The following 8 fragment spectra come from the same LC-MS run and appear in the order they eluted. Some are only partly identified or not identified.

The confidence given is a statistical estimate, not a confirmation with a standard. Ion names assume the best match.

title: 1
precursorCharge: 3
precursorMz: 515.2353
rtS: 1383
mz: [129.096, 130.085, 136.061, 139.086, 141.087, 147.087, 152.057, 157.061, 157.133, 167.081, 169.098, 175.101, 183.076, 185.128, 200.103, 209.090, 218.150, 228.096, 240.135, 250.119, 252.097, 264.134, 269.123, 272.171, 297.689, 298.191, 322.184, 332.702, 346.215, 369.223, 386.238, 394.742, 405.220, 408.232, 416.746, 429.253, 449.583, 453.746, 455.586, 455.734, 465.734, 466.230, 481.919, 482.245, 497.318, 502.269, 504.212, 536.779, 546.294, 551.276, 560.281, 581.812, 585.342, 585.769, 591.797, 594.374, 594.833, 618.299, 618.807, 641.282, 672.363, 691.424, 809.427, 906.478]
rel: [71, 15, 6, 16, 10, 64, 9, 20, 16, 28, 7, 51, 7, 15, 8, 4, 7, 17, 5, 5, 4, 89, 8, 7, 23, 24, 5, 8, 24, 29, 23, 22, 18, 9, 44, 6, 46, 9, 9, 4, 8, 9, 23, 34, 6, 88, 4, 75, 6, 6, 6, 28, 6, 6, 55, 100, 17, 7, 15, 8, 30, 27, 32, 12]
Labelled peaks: y11^2+ (502.269); y12-98^2+ (536.779); y9 (809.427); y8 (672.363); y4 (386.238); b2-18 (157.061); y9^2+ (405.220); b3-18 (228.096); y1-17 (130.085); y10 (906.478); y10^2+ (453.746); y13-17^2+ (641.282); int(AGA) (200.103); y2 (218.150); y12^2+ (585.769); y7 (585.342); int(APA) (240.135)
Assignment: SSAQS(ph)PPHSAGAPAAK [95%]
PTMs: phosphorylation on S5
Error: +0.8 ppm
Backbone bonds with an ion: 8 of 15
Specificity: one end was not made by the enzyme
Residues the ladder does not order: S1-Q4, A10-A12, P13-A14, A15-K16

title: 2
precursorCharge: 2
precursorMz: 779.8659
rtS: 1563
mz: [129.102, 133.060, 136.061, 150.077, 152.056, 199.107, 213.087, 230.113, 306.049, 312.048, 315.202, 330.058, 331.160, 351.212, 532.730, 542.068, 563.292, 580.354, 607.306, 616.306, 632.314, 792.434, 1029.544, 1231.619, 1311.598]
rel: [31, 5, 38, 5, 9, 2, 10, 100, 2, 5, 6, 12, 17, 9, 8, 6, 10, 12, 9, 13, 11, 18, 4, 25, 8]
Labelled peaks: y2 (230.113); b7 (792.434); y3 (331.160); y12-98^2+ (616.306); b5 (580.354); int(PPRPD) (563.292); y2-17 (213.087); int(PPR) (351.212); b12-18 (1311.598); y1 (133.060); b10-98 (1029.544); int(TP) (199.107)
Assignment: TKPPRPDS(ph)PATTPN [95%]
PTMs: phosphorylation on S8
Error: -1.0 ppm
Backbone bonds with an ion: 5 of 13
Specificity: one end was not made by the enzyme
Residues the ladder does not order: T1-R5, P6-D7, S8-T11

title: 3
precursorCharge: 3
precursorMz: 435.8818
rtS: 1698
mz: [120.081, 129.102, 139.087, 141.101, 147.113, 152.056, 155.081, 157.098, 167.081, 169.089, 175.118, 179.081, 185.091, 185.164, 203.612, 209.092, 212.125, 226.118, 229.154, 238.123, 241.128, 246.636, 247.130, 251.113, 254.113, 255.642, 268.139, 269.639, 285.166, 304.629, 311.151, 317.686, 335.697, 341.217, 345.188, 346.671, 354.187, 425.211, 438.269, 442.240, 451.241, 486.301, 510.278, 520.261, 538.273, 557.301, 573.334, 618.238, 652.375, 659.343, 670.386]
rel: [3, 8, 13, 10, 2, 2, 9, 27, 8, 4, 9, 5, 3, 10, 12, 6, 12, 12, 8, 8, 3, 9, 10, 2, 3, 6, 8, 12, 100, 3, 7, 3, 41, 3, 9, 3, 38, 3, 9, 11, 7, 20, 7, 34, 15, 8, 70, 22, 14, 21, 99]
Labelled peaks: b2 (285.166); y6 (670.386); y5 (573.334); y6^2+ (335.697); b3-98 (354.187); int(PS-28) (157.098); b5-18 (618.238); y4 (486.301); b5-98 (538.273); y6-18 (652.375); b5-98^2+ (269.639); int(PSTR) (442.240); int(STR) (345.188); y2 (229.154); b2-17 (268.139); int(PS-18) (167.081); b4-98 (451.241); int(PS) (185.091)
Assignment: RQS(ph)PSPSTRPI [98%]
PTMs: phosphorylation on S3
Error: -0.2 ppm
Backbone bonds with an ion: 5 of 10
Specificity: one end was not made by the enzyme
Residues the ladder does not order: R1-Q2, S3-S5, T8-R9, P10-I11

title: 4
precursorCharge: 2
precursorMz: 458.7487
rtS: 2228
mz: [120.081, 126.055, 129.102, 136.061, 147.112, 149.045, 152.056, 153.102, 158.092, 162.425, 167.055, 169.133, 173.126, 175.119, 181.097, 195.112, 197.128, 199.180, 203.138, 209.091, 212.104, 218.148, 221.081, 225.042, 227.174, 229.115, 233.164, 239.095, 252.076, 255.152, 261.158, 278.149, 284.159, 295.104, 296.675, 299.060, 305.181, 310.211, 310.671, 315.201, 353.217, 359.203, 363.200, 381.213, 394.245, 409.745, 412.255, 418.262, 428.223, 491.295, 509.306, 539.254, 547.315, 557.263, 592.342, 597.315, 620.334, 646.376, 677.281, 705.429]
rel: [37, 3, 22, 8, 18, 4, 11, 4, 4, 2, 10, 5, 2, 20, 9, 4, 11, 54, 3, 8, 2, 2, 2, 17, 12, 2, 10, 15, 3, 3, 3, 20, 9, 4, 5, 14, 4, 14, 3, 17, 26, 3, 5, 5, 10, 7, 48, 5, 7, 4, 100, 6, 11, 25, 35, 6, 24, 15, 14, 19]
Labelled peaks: y5 (509.306); a2 (199.180); y4 (412.255); y6-98 (592.342); y7-98^2+ (353.217); y1-18 (129.102); y7-98 (705.429); y1 (147.112); y3 (315.201); b3-98 (310.211); b2 (227.174); y4-18 (394.245); y6-98^2+ (296.675); int(PPPA) (363.200); int(IT(ph)) (295.104); int(PP) (195.112); y2 (218.148)
Assignment: IIT(ph)PPPAK [99%]
PTMs: phosphorylation on T3
Error: -0.2 ppm
Backbone bonds with an ion: 6 of 7
Specificity: one end was not made by the enzyme
Residues the ladder does not order: none

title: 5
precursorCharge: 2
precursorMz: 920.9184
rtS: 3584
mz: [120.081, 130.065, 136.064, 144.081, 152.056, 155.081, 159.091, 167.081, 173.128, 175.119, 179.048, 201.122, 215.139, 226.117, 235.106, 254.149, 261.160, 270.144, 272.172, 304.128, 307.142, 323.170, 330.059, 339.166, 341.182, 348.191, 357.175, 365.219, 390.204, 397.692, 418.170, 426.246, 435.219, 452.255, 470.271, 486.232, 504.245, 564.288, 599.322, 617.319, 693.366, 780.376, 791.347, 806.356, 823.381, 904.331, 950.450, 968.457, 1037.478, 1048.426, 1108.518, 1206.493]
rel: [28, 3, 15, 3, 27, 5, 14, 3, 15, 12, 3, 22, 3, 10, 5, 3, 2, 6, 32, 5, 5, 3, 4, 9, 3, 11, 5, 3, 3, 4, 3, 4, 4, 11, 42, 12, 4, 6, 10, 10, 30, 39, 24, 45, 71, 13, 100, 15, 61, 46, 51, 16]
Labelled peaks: y9-98 (950.450); y10-98 (1037.478); y11-98 (1108.518); y9 (1048.426); y4 (470.271); y2 (272.172); y7-98 (693.366); imm(F) (120.081); y7 (791.347); b2 (201.122); y11 (1206.493); a2 (173.128); y1 (175.119); y4-18 (452.255); b3 (348.191); int(FS) (235.106); int(PG) (155.081); b4 (435.219); b5-18 (504.245); int(LF) (261.160)
Assignment: SLFSSLASPC(cam)PGS(ph)PTPR [95%]
PTMs: carbamidomethylation on C10 and phosphorylation on S13
Error: -0.2 ppm
Backbone bonds with an ion: 9 of 16
Specificity: one end was not made by the enzyme
Residues the ladder does not order: S1-L2, S5-L6, A7-S8, P9-C10, P11-S13, P14-T15

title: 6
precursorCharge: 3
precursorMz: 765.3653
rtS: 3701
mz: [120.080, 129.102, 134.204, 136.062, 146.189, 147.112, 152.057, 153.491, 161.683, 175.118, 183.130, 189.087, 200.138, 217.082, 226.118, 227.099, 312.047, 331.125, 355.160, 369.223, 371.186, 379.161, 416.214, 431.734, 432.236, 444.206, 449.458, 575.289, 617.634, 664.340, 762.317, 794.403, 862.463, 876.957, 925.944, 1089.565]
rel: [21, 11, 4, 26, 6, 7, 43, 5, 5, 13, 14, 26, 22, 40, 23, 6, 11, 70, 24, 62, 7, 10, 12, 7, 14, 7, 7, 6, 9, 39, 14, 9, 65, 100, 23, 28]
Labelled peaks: y16-98^2+ (876.957); b3 (331.125); y3 (369.223); b2 (217.082); y6-98 (664.340); a2 (189.087); int(PQE) (355.160); int(PQ) (226.118); y16^2+ (925.944); y6 (762.317); y1 (175.118); a4 (416.214); b4 (444.206)
Assignment: SENIPQELLSNLGHPES(ph)PPR [90%]
PTMs: phosphorylation on S17
Error: +0.0 ppm
Backbone bonds with an ion: 6 of 19
Specificity: one end was not made by the enzyme
Residues the ladder does not order: S1-E2, P5-H14, P15-S17

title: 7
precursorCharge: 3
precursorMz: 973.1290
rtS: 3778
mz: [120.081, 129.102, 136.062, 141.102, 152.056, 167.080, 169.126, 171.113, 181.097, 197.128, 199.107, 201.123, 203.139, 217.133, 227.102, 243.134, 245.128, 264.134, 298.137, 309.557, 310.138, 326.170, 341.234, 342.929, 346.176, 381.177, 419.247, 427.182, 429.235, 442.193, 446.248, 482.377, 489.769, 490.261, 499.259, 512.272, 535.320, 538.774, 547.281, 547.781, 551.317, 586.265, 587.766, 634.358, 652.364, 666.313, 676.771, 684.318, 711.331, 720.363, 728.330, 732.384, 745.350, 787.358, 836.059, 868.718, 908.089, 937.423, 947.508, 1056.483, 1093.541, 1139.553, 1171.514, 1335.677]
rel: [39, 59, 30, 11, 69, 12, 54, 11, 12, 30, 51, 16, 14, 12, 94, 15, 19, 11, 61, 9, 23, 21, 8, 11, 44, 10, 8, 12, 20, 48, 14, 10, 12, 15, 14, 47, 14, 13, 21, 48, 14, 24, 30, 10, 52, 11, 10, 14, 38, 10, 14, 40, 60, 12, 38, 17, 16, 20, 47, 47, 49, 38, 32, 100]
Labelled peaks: b13 (1335.677); int(EPA) (298.137); b6 (652.364); b2 (199.107); b11 (1093.541); int(PTDQ) (442.193); y5-98 (512.272); int(PFT) (346.176); b7-17 (732.384); imm(F) (120.081); y11-98 (1139.553); int(PVE) (326.170); b11^2+ (547.281); y4 (429.235); y2 (203.139); b9^2+ (446.248); int(PKPVE) (551.317); b11-17^2+ (538.774); b10^2+ (489.769); b2-18 (181.097); a2 (171.113); b6-18 (634.358)
Assignment: TPKPVEPAASDLEPFTPTDQSVT(ph)PEAI [80%] or TPKPVEPAASDLEPFTPTDQS(ph)VTPEAI [5%] or none of these [15%]
The peaks do not settle the modification site.

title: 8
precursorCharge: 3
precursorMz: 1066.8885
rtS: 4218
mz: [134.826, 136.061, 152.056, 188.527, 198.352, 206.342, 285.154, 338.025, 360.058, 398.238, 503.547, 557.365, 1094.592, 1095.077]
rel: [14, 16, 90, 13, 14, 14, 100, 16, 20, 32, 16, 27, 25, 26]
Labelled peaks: b3 (285.154); b4 (398.238); y5 (557.365); y19^2+ (1095.077); y20-98^2+ (1094.592)
Assignment: VGQLIDLSSPLIQLS(ph)PEADKENVDSPLLK [45%] or VGQLIDLSS(ph)PLIQLSPEADKENVDSPLLK [5%] or VGQLIDLSSPLIQLSPEADKENVDS(ph)PLLK [5%] or none of these [45%]
The peaks do not settle the modification site.

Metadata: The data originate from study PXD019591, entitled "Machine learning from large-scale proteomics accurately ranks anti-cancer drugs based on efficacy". Material from Homo sapiens was analysed. Conditions of this sample: material: cancer cell line. Digestion: trypsin. Source instrument: Q Exactive Plus.